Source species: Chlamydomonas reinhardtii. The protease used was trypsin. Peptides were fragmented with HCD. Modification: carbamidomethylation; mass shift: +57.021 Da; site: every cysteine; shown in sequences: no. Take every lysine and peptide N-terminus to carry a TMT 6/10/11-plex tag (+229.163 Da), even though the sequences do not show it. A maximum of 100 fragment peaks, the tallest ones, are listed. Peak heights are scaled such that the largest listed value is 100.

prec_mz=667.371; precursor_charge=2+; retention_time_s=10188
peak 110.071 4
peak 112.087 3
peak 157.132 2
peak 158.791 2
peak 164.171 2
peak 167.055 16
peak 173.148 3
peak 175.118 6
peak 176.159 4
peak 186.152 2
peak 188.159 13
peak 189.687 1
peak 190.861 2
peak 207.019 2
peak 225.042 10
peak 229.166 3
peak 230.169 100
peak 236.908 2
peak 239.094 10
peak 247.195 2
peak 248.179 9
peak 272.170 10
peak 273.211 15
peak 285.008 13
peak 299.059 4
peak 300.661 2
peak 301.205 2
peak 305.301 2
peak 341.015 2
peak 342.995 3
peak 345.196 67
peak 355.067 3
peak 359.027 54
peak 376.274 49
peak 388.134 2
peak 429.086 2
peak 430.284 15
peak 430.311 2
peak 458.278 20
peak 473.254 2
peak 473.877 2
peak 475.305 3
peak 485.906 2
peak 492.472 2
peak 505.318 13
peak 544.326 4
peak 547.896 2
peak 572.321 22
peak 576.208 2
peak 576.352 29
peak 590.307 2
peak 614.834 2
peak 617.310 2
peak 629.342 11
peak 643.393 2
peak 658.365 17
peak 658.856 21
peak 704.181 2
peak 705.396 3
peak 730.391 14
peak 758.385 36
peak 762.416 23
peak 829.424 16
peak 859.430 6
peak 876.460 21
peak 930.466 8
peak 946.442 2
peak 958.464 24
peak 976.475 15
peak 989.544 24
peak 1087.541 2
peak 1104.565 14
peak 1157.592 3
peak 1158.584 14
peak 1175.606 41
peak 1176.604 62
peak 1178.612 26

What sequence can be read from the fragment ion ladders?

Precursor m/z = 667.371, charge = 2+, neutral mass = 1332.727 Da.

y ladder, starting at 19.018 for water plus a proton, read from the C-terminus:
y1 376.274: +357.256 = K(+229.16)
y2 505.318: +129.044 = E
y3 576.352: +71.034 = A
y4 705.396: +129.044 = E
y5 762.416: +57.020 = G
y6 876.460: +114.044 = N
y7 989.544: +113.084 = L/I
MH+ - last y ion: 344.19 = D with the terminal +229.16

b-ion series, N-terminus onward, starting at 1.007 (a proton):
b1 345.196: +344.189 = D with the terminal +229.16
b2 458.278: +113.082 = L/I
b3 572.321: +114.043 = N
b4 629.342: +57.021 = G
b5 758.385: +129.043 = E
b6 829.424: +71.039 = A
b7 958.464: +129.040 = E
Difference between MH+ less water and the last b ion: 357.26 = K(+229.16)

The matching sequence is DLNGEAEK, which has a calculated mass of 1332.729 Da. The steps do not tell L from I, so the letters chosen there are not shown by the ladders.

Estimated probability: 99%
Peaks accounted for: tag ion 230.169, b1 345.196, y1 376.274, a2 430.284, b2 458.278, y2 505.318, a3 544.326, b3 572.321, y3 576.352, b4 629.342, precursor-18^2 658.365, precursor-17^2 658.856, y4 705.396, a5 730.391, b5 758.385, y5 762.416, b6 829.424, y6-17 859.430, y6 876.460, a7 930.466, b7 958.464, y7 989.544